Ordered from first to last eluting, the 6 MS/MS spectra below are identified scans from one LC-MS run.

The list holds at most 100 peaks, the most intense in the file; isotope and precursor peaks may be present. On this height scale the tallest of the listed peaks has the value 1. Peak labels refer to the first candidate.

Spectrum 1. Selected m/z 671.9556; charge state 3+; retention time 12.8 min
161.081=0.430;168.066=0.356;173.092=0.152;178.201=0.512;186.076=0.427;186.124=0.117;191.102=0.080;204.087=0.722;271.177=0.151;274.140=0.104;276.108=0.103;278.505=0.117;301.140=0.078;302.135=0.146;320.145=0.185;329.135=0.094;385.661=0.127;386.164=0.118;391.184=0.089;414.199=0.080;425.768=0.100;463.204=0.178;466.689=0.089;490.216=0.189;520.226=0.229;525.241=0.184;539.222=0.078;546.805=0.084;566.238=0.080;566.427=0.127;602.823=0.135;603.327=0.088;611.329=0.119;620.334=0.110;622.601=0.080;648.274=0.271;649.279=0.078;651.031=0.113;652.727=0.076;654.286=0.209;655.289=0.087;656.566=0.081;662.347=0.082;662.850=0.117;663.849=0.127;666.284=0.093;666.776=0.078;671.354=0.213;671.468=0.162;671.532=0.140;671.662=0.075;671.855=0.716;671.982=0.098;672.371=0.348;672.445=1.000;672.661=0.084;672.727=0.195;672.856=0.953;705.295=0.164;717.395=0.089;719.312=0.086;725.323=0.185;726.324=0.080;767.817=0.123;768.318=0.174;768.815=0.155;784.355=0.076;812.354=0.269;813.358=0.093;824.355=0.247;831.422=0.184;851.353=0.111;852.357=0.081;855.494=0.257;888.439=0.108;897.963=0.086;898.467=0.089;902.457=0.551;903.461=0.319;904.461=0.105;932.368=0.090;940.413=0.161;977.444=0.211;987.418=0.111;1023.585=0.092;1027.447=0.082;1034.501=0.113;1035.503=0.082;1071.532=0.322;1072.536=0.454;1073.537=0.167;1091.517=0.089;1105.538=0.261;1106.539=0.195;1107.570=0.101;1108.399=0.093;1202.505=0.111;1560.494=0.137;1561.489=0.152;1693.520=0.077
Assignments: 274.140 (y3); 525.241 (y6); 654.286 (y7); 725.323 (y8); 812.354 (y9); 940.413 (y11); 1027.447 (y12); 824.355 (b9); 987.418 (b10); 566.238 (b12²⁺); 1202.505 (b13); 666.284 (p-NH3³⁺); 655.289 (y7+i); 726.324 (y8+i); 813.358 (y9+i)
Candidates:
#1 TGHPTGGTDYSGASAEGGHPTG, 90%
Calculated mass: 2012.8460 Da
Organism: Physcomitrium patens

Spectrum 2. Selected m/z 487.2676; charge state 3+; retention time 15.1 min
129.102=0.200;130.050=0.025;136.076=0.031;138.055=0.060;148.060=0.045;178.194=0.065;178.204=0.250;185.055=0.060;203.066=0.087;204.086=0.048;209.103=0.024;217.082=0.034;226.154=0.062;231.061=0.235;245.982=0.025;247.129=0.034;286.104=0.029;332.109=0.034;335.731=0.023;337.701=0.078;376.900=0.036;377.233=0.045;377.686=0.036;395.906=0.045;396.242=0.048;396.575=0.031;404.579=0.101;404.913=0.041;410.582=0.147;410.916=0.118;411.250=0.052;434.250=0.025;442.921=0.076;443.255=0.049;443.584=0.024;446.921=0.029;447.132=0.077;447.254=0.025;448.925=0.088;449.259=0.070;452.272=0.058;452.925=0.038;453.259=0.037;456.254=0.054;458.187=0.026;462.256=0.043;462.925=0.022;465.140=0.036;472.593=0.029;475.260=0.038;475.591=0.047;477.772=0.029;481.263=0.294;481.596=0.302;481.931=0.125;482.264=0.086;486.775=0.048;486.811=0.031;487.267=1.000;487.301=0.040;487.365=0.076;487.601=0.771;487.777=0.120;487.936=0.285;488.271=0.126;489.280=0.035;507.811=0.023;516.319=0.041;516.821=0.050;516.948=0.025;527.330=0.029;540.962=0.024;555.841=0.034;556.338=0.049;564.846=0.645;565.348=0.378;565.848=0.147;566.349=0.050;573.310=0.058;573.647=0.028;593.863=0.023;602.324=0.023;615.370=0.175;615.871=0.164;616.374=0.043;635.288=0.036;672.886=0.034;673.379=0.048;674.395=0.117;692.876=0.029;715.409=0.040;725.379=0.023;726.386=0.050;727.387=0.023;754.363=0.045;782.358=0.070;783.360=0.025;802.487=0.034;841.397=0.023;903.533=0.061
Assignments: 674.395 (y7); 337.701 (y7²⁺); 802.487 (y8); 903.533 (y9); 452.272 (y9²⁺); 516.319 (y10²⁺); 564.846 (y11²⁺); 376.900 (y11³⁺); 615.370 (y12²⁺); 410.582 (y12³⁺); 672.886 (y13²⁺); 448.925 (y13³⁺); 231.061 (b2); 332.109 (b3); 692.876 (b13²⁺); 507.811 (y10-NH3²⁺); 555.841 (y11-H2O²⁺); 556.338 (y11-NH3²⁺); 203.066 (a2); 481.263 (p-H2O³⁺); 481.596 (p-NH3³⁺); 487.267 (p³⁺); 217.082 (internal-DT); 226.154 (internal-PK); 377.233 (y11³⁺+i); 410.916 (y12³⁺+i); 411.250 (y12³⁺+2i); 449.259 (y13³⁺+i); 481.931 (p-NH3³⁺+i); 482.264 (p-NH3³⁺+2i); 487.601 (p³⁺+i); 487.936 (p³⁺+2i); 488.271 (p³⁺+3i); 516.821 (y10²⁺+i); 565.348 (y11²⁺+i); 565.848 (y11²⁺+2i); 566.349 (y11²⁺+3i); 615.871 (y12²⁺+i); 616.374 (y12²⁺+2i)
Candidates:
#1 DDTPKTKGKRSGLG, 99%
Calculated mass: 1458.7791 Da
Organism: Physcomitrium patens

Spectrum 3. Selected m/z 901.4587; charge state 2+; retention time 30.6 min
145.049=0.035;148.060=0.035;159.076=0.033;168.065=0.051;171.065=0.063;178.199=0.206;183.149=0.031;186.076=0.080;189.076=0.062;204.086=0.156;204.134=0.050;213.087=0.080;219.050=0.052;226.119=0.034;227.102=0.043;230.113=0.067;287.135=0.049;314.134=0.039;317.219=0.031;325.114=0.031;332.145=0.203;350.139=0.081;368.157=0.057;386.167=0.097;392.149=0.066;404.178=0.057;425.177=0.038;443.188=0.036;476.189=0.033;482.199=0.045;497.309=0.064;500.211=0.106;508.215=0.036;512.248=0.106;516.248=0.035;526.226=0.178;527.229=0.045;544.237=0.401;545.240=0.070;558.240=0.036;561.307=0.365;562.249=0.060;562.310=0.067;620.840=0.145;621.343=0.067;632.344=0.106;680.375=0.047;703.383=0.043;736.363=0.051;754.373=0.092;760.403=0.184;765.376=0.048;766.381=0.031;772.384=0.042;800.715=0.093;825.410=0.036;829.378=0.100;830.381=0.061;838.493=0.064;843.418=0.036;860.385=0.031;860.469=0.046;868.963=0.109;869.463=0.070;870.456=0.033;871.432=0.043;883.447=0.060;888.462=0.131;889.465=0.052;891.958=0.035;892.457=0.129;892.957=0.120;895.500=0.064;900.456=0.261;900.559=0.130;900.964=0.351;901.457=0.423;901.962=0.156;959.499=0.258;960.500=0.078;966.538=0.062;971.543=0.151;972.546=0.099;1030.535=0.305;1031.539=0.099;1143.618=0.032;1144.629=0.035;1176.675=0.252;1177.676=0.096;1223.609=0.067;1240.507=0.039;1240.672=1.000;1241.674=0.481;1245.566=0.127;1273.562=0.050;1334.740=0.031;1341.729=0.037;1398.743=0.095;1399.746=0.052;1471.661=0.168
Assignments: 204.134 (y2); 317.219 (y3); 561.307 (y5); 632.344 (y6); 703.383 (y7); 760.403 (y8); 888.462 (y9); 959.499 (y10); 1030.535 (y11); 1143.618 (y12); 1240.672 (y13); 620.840 (y13²⁺); 1341.729 (y14); 1398.743 (y15); 159.076 (b2); 404.178 (b5); 562.249 (b7); 772.384 (b9); 843.418 (b10); 497.309 (y5-CH4SO); 871.432 (y9-NH3); 895.500 (y10-CH4SO); 966.538 (y11-CH4SO); 1176.675 (y13-CH4SO); 1334.740 (y15-CH4SO); 386.167 (b5-H2O); 443.188 (b6-H2O); 544.237 (b7-H2O); 754.373 (b9-H2O); 825.410 (b10-H2O); 1223.609 (b15-H2O); 869.463 (p-CH4SO²⁺); 892.457 (p-H2O²⁺); 901.457 (p²⁺); 545.240 (b7-H2O+i); 562.310 (y5+i); 621.343 (y13²⁺+i); 889.465 (y9+i); 892.957 (p-H2O²⁺+i); 901.962 (p²⁺+i); 960.500 (y10+i); 1031.539 (y11+i); 1144.629 (y12+i); 1177.676 (y13-CH4SO+i); 1241.674 (y13+i); 1399.746 (y15+i)
Candidates:
#1 GTSGTGTPIAAQGAAPM(ox)LGK, 99%
Calculated mass: 1800.9040 Da
Organism: Physcomitrium patens

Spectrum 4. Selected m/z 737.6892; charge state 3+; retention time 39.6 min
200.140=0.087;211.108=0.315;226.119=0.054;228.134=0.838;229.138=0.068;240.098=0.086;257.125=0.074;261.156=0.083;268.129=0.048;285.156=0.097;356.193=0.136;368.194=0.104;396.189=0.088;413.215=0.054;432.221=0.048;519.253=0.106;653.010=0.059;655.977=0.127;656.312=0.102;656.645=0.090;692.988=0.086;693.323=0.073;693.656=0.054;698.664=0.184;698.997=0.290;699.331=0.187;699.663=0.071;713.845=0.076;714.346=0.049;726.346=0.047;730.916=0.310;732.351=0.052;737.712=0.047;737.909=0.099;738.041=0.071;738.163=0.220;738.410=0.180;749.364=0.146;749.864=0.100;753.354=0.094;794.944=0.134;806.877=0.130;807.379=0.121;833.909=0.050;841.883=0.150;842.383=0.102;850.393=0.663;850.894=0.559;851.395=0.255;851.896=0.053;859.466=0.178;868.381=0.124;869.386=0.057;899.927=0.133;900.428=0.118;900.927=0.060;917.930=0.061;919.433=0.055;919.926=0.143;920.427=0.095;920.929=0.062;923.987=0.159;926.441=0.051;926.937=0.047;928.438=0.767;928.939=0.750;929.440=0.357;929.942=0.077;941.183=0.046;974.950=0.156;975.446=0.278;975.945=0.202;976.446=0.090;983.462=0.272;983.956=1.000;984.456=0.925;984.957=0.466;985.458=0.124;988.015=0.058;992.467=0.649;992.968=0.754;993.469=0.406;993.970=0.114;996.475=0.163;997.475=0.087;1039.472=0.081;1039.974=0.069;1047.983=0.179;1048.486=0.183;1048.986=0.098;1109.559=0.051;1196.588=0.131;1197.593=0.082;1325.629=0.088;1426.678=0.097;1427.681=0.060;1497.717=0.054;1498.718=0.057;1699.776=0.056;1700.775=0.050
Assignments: 261.156 (y2); 432.221 (y4); 519.253 (y5); 753.354 (y7); 868.381 (y8); 996.475 (y9); 1109.559 (y10); 1196.588 (y11); 1325.629 (y12); 1426.678 (y13); 713.845 (y13²⁺); 1497.717 (y14); 749.364 (y14²⁺); 806.877 (y15²⁺); 1699.776 (y16); 850.393 (y16²⁺); 899.927 (y17²⁺); 928.438 (y18²⁺); 992.467 (y19²⁺); 228.134 (b2); 356.193 (b3); 413.215 (b4); 841.883 (y16-NH3²⁺); 919.433 (y18-H2O²⁺); 919.926 (y18-NH3²⁺); 983.462 (y19-H2O²⁺); 983.956 (y19-NH3²⁺); 1047.983 (y20-NH3²⁺); 211.108 (b2-NH3); 396.189 (b4-NH3); 200.140 (a2); 257.125 (internal-QQ); 285.156 (internal-QGV); 229.138 (b2+i); 714.346 (y13²⁺+i); 749.864 (y14²⁺+i); 807.379 (y15²⁺+i); 842.383 (y16-NH3²⁺+i); 850.894 (y16²⁺+i); 851.395 (y16²⁺+2i); 851.896 (y16²⁺+3i); 869.386 (y8+i); 900.428 (y17²⁺+i); 900.927 (y17²⁺+2i); 920.427 (y18-NH3²⁺+i); 920.929 (y18-NH3²⁺+2i); 928.939 (y18²⁺+i); 929.440 (y18²⁺+2i); 929.942 (y18²⁺+3i); 984.456 (y19-NH3²⁺+i); 984.957 (y19-NH3²⁺+2i); 985.458 (y19-NH3²⁺+3i); 992.968 (y19²⁺+i); 993.469 (y19²⁺+2i); 993.970 (y19²⁺+3i); 997.475 (y9+i); 1048.486 (y20-NH3²⁺+i); 1048.986 (y20-NH3²⁺+2i); 1197.593 (y11+i); 1427.681 (y13+i); 1498.718 (y14+i); 1700.775 (y16+i)
Candidates:
#1 VQQGVSDATESIKDSFSGNKN, 99%
Calculated mass: 2210.0451 Da
Organism: Physcomitrium patens

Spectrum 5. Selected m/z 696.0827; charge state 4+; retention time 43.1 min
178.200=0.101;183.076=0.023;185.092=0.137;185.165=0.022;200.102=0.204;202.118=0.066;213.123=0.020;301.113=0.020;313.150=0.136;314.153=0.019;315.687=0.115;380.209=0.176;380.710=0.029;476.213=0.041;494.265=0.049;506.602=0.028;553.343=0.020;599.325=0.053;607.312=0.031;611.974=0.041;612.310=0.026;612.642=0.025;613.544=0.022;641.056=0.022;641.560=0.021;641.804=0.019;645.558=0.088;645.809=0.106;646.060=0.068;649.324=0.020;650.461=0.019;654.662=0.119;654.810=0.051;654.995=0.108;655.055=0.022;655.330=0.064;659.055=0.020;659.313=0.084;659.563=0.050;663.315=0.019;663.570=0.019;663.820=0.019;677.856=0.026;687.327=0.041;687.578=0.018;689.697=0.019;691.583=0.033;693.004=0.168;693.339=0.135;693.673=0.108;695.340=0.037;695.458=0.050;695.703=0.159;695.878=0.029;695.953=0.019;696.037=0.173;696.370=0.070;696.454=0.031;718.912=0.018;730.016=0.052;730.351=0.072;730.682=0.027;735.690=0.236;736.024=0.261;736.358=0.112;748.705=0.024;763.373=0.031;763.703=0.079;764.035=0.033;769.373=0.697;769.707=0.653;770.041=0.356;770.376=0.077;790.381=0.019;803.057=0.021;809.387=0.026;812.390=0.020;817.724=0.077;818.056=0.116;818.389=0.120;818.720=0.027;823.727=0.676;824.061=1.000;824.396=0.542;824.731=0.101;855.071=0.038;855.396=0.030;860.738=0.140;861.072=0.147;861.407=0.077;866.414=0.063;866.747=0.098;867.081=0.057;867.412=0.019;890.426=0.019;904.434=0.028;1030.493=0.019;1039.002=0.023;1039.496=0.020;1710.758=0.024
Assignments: 315.687 (y5²⁺); 380.209 (y6²⁺); 494.265 (y8²⁺); 607.312 (y10²⁺); 611.974 (y15³⁺); 654.662 (y16³⁺); 1039.002 (y17²⁺); 693.004 (y17³⁺); 735.690 (y18³⁺); 769.373 (y19³⁺); 823.727 (y20³⁺); 866.414 (y21³⁺); 185.092 (b2); 313.150 (b3); 476.213 (b4); 1030.493 (y17-NH3²⁺); 691.583 (p-H2O⁴⁺); 200.102 (internal-AQ); 314.153 (b3+i); 380.710 (y6²⁺+i); 612.310 (y15³⁺+i); 612.642 (y15³⁺+2i); 654.995 (y16³⁺+i); 655.330 (y16³⁺+2i); 693.339 (y17³⁺+i); 693.673 (y17³⁺+2i); 736.024 (y18³⁺+i); 736.358 (y18³⁺+2i); 769.707 (y19³⁺+i); 770.041 (y19³⁺+2i); 770.376 (y19³⁺+3i); 824.061 (y20³⁺+i); 824.396 (y20³⁺+2i); 824.731 (y20³⁺+3i); 866.747 (y21³⁺+i); 867.081 (y21³⁺+2i); 867.412 (y21³⁺+3i); 1039.496 (y17²⁺+i)
Candidates:
#1 (ac)-AAQYTQDQSTEFRPELDEPRRTT, 99%
Calculated mass: 2780.3002 Da
Organism: Physcomitrium patens

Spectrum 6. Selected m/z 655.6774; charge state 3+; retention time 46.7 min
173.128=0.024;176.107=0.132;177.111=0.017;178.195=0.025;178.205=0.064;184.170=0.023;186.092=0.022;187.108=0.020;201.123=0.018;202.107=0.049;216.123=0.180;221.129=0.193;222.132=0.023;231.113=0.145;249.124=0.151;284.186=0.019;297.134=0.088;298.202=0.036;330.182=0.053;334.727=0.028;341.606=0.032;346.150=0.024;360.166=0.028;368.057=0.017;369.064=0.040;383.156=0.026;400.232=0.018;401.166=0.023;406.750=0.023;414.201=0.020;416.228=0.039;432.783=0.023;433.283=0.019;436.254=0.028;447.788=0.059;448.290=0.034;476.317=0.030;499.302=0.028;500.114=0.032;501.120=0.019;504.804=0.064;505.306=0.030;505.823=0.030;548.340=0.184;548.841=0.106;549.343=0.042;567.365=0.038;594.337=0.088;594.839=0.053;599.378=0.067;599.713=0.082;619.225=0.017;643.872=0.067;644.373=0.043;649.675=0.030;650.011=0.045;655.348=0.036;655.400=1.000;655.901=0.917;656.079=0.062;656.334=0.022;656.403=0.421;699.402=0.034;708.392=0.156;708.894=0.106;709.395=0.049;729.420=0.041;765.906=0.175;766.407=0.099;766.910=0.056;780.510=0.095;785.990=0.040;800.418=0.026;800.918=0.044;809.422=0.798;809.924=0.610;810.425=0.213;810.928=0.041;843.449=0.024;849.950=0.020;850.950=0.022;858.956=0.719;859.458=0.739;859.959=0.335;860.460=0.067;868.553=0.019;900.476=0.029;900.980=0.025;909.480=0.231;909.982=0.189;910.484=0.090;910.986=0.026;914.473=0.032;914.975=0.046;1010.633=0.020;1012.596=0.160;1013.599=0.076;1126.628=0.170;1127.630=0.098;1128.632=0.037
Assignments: 414.201 (y4); 594.337 (y11²⁺); 643.872 (y12²⁺); 708.392 (y13²⁺); 765.906 (y14²⁺); 809.422 (y15²⁺); 858.956 (y16²⁺); 909.480 (y17²⁺); 249.124 (b2); 800.418 (y15-H2O²⁺); 849.950 (y16-H2O²⁺); 900.476 (y17-H2O²⁺); 231.113 (b2-H2O); 330.182 (b3-H2O); 221.129 (a2); 649.675 (p-H2O³⁺); 173.128 (internal-TV-CO); 187.108 (internal-VS); 201.123 (internal-TV); 222.132 (a2+i); 594.839 (y11²⁺+i); 644.373 (y12²⁺+i); 650.011 (p-H2O³⁺+i); 708.894 (y13²⁺+i); 709.395 (y13²⁺+2i); 766.407 (y14²⁺+i); 766.910 (y14²⁺+2i); 800.918 (y15-H2O²⁺+i); 809.924 (y15²⁺+i); 810.425 (y15²⁺+2i); 810.928 (y15²⁺+3i); 859.458 (y16²⁺+i); 859.959 (y16²⁺+2i); 860.460 (y16²⁺+3i); 900.980 (y17-H2O²⁺+i); 909.982 (y17²⁺+i); 910.484 (y17²⁺+2i); 910.986 (y17²⁺+3i)
Candidates:
#1 FTVSDEVPRGPPIRPPNS, 99%
Calculated mass: 1964.0116 Da
Organism: Physcomitrium patens

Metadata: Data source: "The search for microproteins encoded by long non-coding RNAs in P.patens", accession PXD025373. The specimen is from Physcomitrium patens. Peptidomic mass spectrometry of the moss Physcomitrella patens was used to validate translation of small open reading frames predicted in long non-coding RNAs. Endogenous peptide extraction as described previously; LC-MS/MS on a Q Exactive HF. Experimental condition: material: gametophore; extract: endogenous peptides. No protease was added before measurement. Spectra from Q Exactive HF, fragmentation method HCD.